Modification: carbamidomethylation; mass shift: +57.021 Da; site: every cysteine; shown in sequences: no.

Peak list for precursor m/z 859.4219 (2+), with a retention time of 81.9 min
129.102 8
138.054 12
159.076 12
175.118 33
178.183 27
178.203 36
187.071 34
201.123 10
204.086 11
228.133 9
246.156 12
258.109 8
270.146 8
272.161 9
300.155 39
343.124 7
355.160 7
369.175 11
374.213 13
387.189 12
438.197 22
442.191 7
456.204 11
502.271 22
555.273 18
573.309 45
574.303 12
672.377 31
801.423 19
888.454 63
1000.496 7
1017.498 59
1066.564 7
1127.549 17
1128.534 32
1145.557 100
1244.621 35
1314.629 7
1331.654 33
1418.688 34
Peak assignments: 175.12 = y1, 246.16 = y2, 374.21 = y3, 502.27 = y4, 573.31 = y5, 672.38 = y6, 801.42 = y7, 888.45 = y8, 1017.50 = y9, 1145.56 = y10, 1244.62 = y11, 1331.65 = y12, 1418.69 = y13, 187.07 = b2, 300.16 = b3, 387.19 = b4, 1127.55 = y10-18, 1128.53 = y10-17, 1314.63 = y12-17, 369.18 = b4-18, 456.20 = b5-18, 555.27 = b6-18, 159.08 = a2, 272.16 = a3, 201.12 = int. LS, 228.13 = int. VQ, 258.11 = int. QE
Leading candidate: DALSSVQESQ[+0.9840]VAQQAR
Reliability: confident
Modified residues: deamidation on Q10
Elemental formula: C69H116N22O29
Theoretical neutral mass: 1716.8279 Da
Mass error: +0.8 ppm
Explained intensity: 81%
Cleavages seen: 14 of 15
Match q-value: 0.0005
Protein: Apolipoprotein C-III (APOC3, P02656)
Location: 45-60
Measured neutral mass: 1716.829 Da
Order taken from the database: D1-A2

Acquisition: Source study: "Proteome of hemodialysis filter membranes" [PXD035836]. The sample material stems from Homo sapiens. Sample details: material: hemodialysis membrane eluate; clinical group: end stage renal disease; treatment: hemodialysis; extract: chaotropic buffer elution; method: Orbitrap Fusion Lumos. Digestion enzyme: trypsin. Peptides were fragmented with HCD.